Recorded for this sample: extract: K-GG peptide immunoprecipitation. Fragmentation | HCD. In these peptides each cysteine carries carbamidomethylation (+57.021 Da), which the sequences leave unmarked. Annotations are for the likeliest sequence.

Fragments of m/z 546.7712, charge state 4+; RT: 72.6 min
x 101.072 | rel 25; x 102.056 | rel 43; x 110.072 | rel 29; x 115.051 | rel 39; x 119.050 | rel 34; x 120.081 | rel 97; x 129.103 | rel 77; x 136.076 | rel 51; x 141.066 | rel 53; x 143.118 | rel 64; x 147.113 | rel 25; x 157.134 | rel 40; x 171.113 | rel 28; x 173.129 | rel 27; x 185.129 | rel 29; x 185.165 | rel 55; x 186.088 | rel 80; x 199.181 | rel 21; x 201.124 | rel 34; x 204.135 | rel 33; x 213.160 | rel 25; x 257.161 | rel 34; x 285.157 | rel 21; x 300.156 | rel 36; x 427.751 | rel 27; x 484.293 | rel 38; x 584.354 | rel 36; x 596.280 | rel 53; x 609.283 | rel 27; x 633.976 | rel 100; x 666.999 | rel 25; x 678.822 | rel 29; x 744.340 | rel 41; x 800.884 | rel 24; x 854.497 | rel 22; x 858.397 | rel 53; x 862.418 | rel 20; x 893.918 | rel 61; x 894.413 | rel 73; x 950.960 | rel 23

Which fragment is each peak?
y4	609.283
y10++	678.822
y11++ +M	744.340
y12++ +I	800.884
y13++ +D	858.397
y14++ +A	893.918
y14+++	596.280
y15+++ +L	633.976
y16+++ +V	666.999
b2 +GG	115.051
b3 +A	186.088
b4 +V	285.157
a4	257.161
internal LAD	300.156
immonium F	120.081
y14++ 13C	894.413

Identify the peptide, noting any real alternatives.
1. GGAVLADIMKDKDNFWM(ox)TR - very strong, 99%

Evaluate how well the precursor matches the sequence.
The calculated m/z comes out at 546.7699, for an error of +2.4 ppm.

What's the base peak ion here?
m/z 633.976 is labelled y15+++, which refers to the last 15 residues (LADIMKDKDNFWMTR), charge 3+.

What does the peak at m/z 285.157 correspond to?
m/z 285.157 corresponds to b4, i.e. the first 4 residues (GGAV), charge 1+.